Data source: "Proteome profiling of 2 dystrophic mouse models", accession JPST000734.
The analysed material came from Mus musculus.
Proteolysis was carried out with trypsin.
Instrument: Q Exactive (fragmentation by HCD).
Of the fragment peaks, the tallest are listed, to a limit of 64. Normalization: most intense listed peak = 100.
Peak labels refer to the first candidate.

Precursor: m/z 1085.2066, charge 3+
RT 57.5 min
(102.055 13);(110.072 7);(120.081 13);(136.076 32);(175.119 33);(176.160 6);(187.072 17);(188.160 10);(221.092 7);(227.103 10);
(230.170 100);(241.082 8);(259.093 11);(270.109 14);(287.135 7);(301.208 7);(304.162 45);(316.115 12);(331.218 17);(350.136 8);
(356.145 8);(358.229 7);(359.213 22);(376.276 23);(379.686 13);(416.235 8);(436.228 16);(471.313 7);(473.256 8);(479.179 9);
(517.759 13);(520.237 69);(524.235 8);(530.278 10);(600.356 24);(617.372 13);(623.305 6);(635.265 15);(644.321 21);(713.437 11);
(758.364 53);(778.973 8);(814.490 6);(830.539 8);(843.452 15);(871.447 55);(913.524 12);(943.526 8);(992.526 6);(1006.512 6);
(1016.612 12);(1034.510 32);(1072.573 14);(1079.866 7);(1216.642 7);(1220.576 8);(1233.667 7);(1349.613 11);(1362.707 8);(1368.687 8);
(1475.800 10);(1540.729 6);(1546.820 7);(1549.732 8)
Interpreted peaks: E immonium at 102.06, Y immonium at 136.08, y1 at 175.12, internal GE at 187.07, internal YG at 221.09, whole tag at 230.17, internal EE-H2O at 241.08, internal EE at 259.09, y2-NH3 at 287.14, y2 at 304.16, internal GEE at 316.12, a1 at 331.22, internal YGE at 350.14, b1 at 359.21, b2 at 416.24, b3 at 473.26, internal YGEE at 479.18, y4 at 520.24, b4 at 530.28, y5 at 635.27, b5 at 644.32, b6 at 758.36, a7 at 843.45, b7 at 871.45, y6 at 992.53, a8 at 1006.51, b8 at 1034.51, y8-NH3 at 1216.64, b10 at 1220.58, y8 at 1233.67, b11 at 1349.61, y9 at 1362.71, y10 at 1475.80, y11 at 1546.82
ID: (+229.16)-EGGGNNLYGEEMVQALEQLK(+229.16)DSEER (prob. 99%)
Mods: a TMT 6/10/11-plex tag on the N-terminus and a TMT 6/10/11-plex tag on K20; Chemical formula: C131[13C]8H223N35[15N]2O50S; Theoretical neutral mass: 3252.5974 Da; Precursor error: +0.2 ppm; Explained intensity: 69%; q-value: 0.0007; Precursor neutral mass: 3252.598 Da; Order taken from the database: G9-E10, M12-Q14, Q18-L19, S22-E23